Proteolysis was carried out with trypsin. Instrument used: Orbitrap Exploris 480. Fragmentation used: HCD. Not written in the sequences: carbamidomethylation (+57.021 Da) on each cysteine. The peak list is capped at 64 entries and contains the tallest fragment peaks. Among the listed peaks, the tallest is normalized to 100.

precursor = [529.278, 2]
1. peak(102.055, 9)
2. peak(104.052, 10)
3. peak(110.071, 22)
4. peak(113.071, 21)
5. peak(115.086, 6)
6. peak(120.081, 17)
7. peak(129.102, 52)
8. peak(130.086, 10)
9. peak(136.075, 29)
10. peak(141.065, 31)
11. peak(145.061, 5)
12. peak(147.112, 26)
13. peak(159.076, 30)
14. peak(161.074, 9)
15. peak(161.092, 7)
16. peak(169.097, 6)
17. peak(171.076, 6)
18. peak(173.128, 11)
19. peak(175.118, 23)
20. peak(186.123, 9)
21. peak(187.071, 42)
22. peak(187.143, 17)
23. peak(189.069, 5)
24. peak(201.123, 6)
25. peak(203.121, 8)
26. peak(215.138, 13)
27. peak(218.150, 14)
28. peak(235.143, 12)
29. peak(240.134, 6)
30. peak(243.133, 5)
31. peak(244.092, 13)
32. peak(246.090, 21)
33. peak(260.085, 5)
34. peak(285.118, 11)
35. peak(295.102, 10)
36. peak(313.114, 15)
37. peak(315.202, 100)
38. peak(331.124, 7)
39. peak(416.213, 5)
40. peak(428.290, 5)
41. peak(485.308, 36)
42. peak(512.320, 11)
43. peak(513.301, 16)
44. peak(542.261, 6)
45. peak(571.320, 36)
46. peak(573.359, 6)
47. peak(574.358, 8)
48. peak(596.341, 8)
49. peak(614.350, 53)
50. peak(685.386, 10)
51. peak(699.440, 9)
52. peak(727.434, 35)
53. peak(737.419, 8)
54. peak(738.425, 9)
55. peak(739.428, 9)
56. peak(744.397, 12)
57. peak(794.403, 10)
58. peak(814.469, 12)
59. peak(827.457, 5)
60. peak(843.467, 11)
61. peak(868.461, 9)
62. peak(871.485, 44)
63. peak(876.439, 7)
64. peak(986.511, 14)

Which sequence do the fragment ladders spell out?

Precursor: m/z 529.278; charge: 2+; neutral mass: 1056.541 Da.

y ladder, read from the C-terminal end, beginning with water plus a proton (19.018):
y1 147.112: +128.094 = K
y2 218.150: +71.038 = A
y3 315.202: +97.052 = P
y4 428.290: +113.088 = L/I
y5 485.308: +57.018 = G
y6 614.350: +129.042 = E
y7 727.434: +113.084 = L/I
y8 814.469: +87.035 = S
y9 871.485: +57.016 = G
y10 986.511: +115.026 = D
Delta mass, final y ion to intact peptide (MH+): 71.04 = A

b ions, from the N-terminus, starting at a proton (1.007):
b? 187.071: +186.064 = a gap (could be W, or A + D, or E + G, in either order)
b? 244.092: +57.021 = G
b? 331.124: +87.032 = S

The matched sequence, ADGSLEGLPAK, has a theoretical mass of 1056.545 Da. Telling L from I takes more than these masses.

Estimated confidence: very high, 99%
Fragment annotation: y3 = 315.202 | y6 = 614.350 | y1-H2O = 129.102 | y9 = 871.485 | b2 = 187.071 | y5 = 485.308 | y7 = 727.434 | a2 = 159.076 | y1 = 147.112 | b4-H2O = 313.114 | y10 = 986.511 | y2 = 218.150 | int(LE-CO) = 215.138 | b3 = 244.092 | y8 = 814.469 | y1-NH3 = 130.086 | imm. E = 102.055 | y6-H2O = 596.341 | b4 = 331.124 | int(PA) = 169.097 | y2-NH3 = 201.123 | int(DGS) = 260.085 | int(LE) = 243.133 | y4 = 428.290 | int(GS) = 145.061